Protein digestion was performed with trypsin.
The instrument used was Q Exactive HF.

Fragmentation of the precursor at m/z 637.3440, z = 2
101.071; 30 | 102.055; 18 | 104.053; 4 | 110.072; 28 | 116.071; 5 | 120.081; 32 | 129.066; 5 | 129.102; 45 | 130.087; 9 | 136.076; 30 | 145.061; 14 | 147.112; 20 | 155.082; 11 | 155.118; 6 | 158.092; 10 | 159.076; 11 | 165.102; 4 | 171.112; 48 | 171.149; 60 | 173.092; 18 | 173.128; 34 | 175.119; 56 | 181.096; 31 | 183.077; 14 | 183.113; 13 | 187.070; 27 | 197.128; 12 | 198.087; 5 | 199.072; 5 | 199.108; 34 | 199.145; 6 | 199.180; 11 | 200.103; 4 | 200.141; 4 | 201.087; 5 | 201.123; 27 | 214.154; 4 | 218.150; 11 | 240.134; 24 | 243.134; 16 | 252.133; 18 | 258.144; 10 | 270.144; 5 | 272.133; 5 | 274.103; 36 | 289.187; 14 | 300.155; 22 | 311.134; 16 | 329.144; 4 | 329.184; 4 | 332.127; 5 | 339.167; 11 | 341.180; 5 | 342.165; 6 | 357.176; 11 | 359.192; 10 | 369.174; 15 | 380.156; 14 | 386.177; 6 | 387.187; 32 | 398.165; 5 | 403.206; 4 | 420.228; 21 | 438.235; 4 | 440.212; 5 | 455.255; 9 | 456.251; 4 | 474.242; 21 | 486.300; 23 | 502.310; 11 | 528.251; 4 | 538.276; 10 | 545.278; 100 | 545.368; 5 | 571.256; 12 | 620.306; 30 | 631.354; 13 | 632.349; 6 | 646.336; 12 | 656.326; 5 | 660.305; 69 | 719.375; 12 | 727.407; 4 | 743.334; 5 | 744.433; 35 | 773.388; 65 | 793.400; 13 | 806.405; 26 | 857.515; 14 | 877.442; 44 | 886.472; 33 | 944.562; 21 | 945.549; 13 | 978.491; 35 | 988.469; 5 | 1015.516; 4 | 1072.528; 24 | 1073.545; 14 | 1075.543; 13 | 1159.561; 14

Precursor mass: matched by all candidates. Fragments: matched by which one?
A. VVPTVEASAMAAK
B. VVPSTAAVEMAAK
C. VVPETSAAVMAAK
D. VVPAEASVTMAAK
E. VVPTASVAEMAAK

Option E: VVPTASVAEMAAK. Looking at matched b and y ions, we get 9 for A, 9 for B, 8 for C, 8 for D and 12 for E.

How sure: 99%
Fragment ions:
147.112: y1
218.150: y2
289.187: y3
420.228: y4
620.306: y6
719.375: y7
806.405: y8
877.442: y9
978.491: y10
1075.543: y11
538.276: y11^2
199.145: b2
129.102: y1-18
130.087: y1-17
200.141: y2-18
201.123: y2-17
171.149: a2
102.055: E immonium
104.053: M immonium
Probably mixed in: LSGELLDAANNR (2+, m/z 636.83): y1 175.119, b3 258.144, b4 387.187, y3 403.206, y4 474.242, y5 545.278, y6 660.305, y7 773.388, y8 886.472, y9 1015.516, y11 1159.561